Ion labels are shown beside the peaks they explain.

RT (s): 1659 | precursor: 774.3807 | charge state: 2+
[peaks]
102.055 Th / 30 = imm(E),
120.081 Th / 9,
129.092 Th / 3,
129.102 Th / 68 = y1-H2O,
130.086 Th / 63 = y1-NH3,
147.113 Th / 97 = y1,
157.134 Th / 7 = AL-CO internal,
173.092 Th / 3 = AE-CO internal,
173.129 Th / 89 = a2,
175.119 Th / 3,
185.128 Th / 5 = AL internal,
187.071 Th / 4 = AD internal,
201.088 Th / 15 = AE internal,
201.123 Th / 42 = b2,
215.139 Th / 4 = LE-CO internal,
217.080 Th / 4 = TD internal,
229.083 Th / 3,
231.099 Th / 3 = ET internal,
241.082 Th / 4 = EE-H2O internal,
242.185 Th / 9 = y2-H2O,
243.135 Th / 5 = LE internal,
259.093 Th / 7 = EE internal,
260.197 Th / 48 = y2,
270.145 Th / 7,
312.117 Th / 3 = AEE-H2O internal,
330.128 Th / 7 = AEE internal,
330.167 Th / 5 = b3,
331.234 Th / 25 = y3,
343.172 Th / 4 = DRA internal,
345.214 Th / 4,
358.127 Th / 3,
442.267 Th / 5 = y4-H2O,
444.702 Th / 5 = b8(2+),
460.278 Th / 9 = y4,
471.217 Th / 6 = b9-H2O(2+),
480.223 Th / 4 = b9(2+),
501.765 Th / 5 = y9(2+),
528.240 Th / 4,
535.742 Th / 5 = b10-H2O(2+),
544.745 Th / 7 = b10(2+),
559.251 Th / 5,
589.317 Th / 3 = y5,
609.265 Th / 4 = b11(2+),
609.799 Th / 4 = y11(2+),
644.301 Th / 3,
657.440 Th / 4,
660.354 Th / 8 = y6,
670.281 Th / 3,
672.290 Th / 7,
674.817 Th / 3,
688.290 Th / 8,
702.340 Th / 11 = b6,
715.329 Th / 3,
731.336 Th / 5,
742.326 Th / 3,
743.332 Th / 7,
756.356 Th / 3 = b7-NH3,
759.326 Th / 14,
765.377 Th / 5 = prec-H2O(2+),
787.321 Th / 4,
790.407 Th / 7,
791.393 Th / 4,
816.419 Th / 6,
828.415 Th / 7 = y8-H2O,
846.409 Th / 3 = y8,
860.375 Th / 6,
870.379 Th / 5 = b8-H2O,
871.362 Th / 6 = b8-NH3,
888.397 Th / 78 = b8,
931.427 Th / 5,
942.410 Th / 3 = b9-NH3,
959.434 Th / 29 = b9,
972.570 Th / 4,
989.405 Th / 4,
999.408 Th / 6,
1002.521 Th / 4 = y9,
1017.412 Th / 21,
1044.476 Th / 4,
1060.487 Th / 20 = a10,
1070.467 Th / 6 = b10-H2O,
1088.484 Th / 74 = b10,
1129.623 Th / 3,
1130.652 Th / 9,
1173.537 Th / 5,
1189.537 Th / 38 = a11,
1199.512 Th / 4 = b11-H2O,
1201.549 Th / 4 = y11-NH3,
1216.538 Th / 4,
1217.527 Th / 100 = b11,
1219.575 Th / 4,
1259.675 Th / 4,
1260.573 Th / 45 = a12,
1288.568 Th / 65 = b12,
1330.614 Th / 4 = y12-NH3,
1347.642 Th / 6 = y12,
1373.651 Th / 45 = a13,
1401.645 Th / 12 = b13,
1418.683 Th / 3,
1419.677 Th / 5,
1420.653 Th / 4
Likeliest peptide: SLETDRADAEEALK
Posterior probability: 99%
Competing matches: none
Molecular formula: C63H106N18O27; Mass error: -0.4 ppm; Bond coverage: 10 of 13; Residues whose order the peaks leave open: S1-L2, T4-D5, A7-D8

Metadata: Sample conditions: run type: standard. The peptide ions were fragmented by HCD. The sample consists of synthetic peptides.